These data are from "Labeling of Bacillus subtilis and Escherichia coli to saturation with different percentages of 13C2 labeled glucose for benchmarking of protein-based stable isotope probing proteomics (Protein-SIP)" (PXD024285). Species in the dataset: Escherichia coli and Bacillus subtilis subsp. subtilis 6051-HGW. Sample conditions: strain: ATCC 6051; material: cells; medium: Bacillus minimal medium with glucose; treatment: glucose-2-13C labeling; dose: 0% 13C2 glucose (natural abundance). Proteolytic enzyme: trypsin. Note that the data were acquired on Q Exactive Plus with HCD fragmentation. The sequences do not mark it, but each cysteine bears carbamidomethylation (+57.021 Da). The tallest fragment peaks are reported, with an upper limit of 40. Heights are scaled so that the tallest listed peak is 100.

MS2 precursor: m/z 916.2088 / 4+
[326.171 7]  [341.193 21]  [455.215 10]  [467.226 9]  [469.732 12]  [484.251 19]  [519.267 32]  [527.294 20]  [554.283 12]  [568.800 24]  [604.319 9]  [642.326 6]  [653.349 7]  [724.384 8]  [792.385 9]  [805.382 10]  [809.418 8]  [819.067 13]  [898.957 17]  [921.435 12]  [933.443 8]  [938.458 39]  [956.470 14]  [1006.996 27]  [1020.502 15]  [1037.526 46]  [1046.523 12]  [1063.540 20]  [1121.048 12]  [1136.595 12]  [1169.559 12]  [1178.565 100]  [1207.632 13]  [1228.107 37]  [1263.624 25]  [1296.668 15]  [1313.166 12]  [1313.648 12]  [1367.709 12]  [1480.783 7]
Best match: AALNNPEVEVVAVN(deam)DLTDANMLAHLLQYDSVHGK (secure, 98%)
Formula: C159H253N43O54S
Theoretical neutral mass: 3660.8094 Da
Precursor error: -0.9 ppm
Share of listed intensity explained: 86%
Protein match: Glyceraldehyde-3-phosphate dehydrogenase 1 (gapA, P09124)
Protein positions: 20-53
Identified fragments:
[326.171 7] [internal-PEV]  [341.193 21] [y3]  [455.215 10] [internal-PEVE]  [467.226 9] [y8++]  [469.732 12] [unknown]  [484.251 19] [b5]  [519.267 32] [unknown]  [527.294 20] [y5]  [554.283 12] [internal-PEVEV]  [568.800 24] [unknown]  [604.319 9] [unknown]  [642.326 6] [y6]  [653.349 7] [internal-PEVEVV]  [724.384 8] [unknown]  [792.385 9] [b8-NH3]  [805.382 10] [y7]  [809.418 8] [b8]  [819.067 13] [y22+++]  [898.957 17] [y16++]  [921.435 12] [b9-NH3]  [933.443 8] [y8]  [938.458 39] [b9]  [956.470 14] [y17++]  [1006.996 27] [y18++]  [1020.502 15] [b10-NH3]  [1037.526 46] [b10]  [1046.523 12] [y9]  [1063.540 20] [y19++]  [1121.048 12] [y20++]  [1136.595 12] [b11]  [1169.559 12] [y21-H2O++]  [1178.565 100] [y21++]  [1207.632 13] [b12]  [1228.107 37] [y22++]  [1263.624 25] [y23++]  [1296.668 15] [y11]  [1313.166 12] [y24++]  [1313.648 12] [unknown]  [1367.709 12] [y12]  [1480.783 7] [y13]